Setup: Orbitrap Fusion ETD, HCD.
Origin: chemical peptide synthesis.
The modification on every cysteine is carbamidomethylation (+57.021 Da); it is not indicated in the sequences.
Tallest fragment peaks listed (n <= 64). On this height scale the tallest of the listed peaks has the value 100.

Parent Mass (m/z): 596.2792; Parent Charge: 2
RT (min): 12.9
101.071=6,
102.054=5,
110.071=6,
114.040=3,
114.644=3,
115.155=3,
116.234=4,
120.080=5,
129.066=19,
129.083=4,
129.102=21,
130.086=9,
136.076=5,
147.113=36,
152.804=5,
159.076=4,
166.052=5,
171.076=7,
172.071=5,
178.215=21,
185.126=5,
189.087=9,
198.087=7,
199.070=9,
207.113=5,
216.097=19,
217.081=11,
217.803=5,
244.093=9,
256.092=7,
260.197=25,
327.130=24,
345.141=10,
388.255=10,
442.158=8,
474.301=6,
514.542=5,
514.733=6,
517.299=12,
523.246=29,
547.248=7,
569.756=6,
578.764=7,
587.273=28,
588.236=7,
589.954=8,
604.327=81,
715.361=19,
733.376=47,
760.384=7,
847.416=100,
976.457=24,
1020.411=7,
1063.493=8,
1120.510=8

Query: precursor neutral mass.
That works out to 1190.544 Da: (m/z − 1.00728) × 2.

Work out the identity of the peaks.
y1	147.113
y2	260.197
y3	388.255
y4	517.299
y5	604.327
y6	733.376
y7	847.416
y8	976.457
y9	1063.493
y10	1120.510
b2	129.066
b3	216.097
b4	345.141
y1-H2O	129.102
y1-NH3	130.086
y6-H2O	715.361
y9-H2O 2+	523.246
b3-H2O	198.087
b4-H2O	327.130
b5-NH3	442.158
a2	101.071
precursor-H2O 2+	587.273
SE-CO internal	189.087
SE-H2O internal	199.070
SE internal	217.081
EN internal	244.093
E immonium	102.054

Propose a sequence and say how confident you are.
- AGSENESEQLK (secure, 99%)

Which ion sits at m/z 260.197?
Peak m/z 260.197 -> y2: the last 2 residues (LK), charge 1+.

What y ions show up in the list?
y1, y2, y3, y4, y5, y6, y7, y8, y9 and y10.

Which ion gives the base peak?
Identity of m/z 847.416: y7 - the last 7 residues (NESEQLK), charge 1+.

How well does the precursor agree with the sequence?
Since the calculated m/z is 596.2780, the error works out to +2.0 ppm.